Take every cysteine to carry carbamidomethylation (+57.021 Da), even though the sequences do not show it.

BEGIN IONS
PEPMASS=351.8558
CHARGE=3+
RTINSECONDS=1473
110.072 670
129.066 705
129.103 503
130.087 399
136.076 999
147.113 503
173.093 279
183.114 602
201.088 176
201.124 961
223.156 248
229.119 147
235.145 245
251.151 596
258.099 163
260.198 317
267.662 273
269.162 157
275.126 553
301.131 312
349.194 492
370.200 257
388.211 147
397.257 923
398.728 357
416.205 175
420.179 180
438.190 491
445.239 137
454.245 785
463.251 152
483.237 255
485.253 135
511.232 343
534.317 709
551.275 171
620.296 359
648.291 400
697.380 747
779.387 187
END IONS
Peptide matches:
  GAEVYHHLK (99%)
Elemental formula: C48H72N14O13; Calculated monoisotopic mass: 1052.5403 Da; Precursor error: +5.0 ppm; Bonds covered: 7 of 8; Source protein: Beta-enolase (ENO3, P13929); Location: 185-193
Peak labels: 110.072 [imm. H], 129.066 [b2], 129.103 [y1-H2O], 130.087 [y1-NH3], 136.076 [imm. Y], 147.113 [y1], 173.093 [int. AE-CO], 201.088 [int. AE], 201.124 [int. EV-CO], 223.156 [int. HL-CO], 229.119 [int. EV], 251.151 [int. HL], 260.198 [y2], 267.662 [y4(2+)], 275.126 [int. HH], 301.131 [int. YH], 349.194 [y5(2+)], 388.211 [int. HHL], 397.257 [y3], 398.728 [y6(2+)], 438.190 [int. YHH], 454.245 [y7-H2O(2+)], 463.251 [y7(2+)], 534.317 [y4], 551.275 [int. YHHL], 697.380 [y5]

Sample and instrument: Biological source: Homo sapiens. Peptides were fragmented with HCD.